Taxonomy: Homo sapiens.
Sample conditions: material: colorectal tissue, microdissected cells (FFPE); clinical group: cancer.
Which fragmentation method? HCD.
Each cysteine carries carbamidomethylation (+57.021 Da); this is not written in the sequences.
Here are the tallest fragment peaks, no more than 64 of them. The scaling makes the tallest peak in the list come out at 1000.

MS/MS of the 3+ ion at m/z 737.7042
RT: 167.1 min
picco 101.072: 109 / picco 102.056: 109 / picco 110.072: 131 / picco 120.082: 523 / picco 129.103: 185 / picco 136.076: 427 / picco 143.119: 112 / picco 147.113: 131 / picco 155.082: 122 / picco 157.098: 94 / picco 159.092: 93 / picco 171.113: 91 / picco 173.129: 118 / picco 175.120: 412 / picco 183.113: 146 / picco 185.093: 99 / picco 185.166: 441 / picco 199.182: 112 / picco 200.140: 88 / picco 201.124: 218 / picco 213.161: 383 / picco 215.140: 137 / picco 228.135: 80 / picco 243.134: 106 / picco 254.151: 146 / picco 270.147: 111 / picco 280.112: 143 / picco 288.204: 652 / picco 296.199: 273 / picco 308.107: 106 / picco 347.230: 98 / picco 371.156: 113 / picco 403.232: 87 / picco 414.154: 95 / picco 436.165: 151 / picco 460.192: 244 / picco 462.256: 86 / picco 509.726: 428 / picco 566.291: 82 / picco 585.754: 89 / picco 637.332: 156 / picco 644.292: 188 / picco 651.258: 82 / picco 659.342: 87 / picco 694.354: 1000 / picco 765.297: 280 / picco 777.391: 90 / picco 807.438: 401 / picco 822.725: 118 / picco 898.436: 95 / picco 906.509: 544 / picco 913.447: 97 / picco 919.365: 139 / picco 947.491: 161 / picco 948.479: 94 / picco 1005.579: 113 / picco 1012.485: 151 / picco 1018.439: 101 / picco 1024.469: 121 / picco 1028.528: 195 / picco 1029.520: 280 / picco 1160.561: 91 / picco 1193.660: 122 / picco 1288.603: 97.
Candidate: CFQSQNPGVSTVVLGAYDLR (0.99)
Modified residues: only the fixed ones; Calculated monoisotopic mass: 2210.0790 Da; Mass error: +5.3 ppm; Measured neutral mass: 2210.091 Da
Annotated peaks:
101.072: Imm-Q
120.082: Imm-F
129.103: int(GV-CO)
136.076: Imm-Y
143.119: int(LG-CO)
155.082: int(PG)
157.098: int(GV)
171.113: int(LG)
173.129: int(TV-CO)
175.120: y1
183.113: int(TV-H2O)
185.166: int(VL-CO)
201.124: int(TV)
213.161: int(VL)
254.151: int(PGV)
280.112: a2
288.204: y2
308.107: b2
403.232: y3
436.165: b3
566.291: y4
637.332: y5
651.258: b5
694.354: y6
765.297: b6
807.438: y7
906.509: y8
919.365: b8
1005.579: y9
1018.439: b9
1193.660: y11